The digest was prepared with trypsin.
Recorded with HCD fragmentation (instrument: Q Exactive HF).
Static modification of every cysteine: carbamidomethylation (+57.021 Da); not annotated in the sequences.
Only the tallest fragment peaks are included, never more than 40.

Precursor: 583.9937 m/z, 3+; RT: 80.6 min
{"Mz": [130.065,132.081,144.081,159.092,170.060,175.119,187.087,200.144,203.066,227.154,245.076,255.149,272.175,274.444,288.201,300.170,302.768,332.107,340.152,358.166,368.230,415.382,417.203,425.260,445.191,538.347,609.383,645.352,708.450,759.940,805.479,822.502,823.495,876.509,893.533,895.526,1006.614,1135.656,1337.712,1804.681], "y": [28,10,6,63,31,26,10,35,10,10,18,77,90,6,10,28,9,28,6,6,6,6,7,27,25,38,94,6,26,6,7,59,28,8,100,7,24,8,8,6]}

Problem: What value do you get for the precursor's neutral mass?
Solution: Result 1748.959 Da; calc: (m/z − 1.00728) × 3.

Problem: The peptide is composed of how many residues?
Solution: A total of 15 residues.

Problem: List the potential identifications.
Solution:
- WLLSDEIANVALHLR (99%)

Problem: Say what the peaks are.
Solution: 175.12 is y(1); 288.20 is y(2); 425.26 is y(3); 538.35 is y(4); 609.38 is y(5); 708.45 is y(6); 822.50 is y(7); 893.53 is y(8); 1006.61 is y(9); 1135.66 is y(10); 1337.71 is y(12); 300.17 is b(2); 876.51 is y(8)-NH3; 272.18 is a(2); 203.07 is int. SD; 245.08 is int. DE; 332.11 is int. SDE; 445.19 is int. LSDE; 159.09 is immonium W

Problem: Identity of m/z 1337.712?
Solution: The ion y(12) accounts for m/z 1337.712: the last 12 residues (SDEIANVALHLR), charge 1+.

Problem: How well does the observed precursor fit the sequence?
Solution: Calculated m/z: 583.9931; error: +1.1 ppm.

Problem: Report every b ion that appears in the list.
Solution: b2.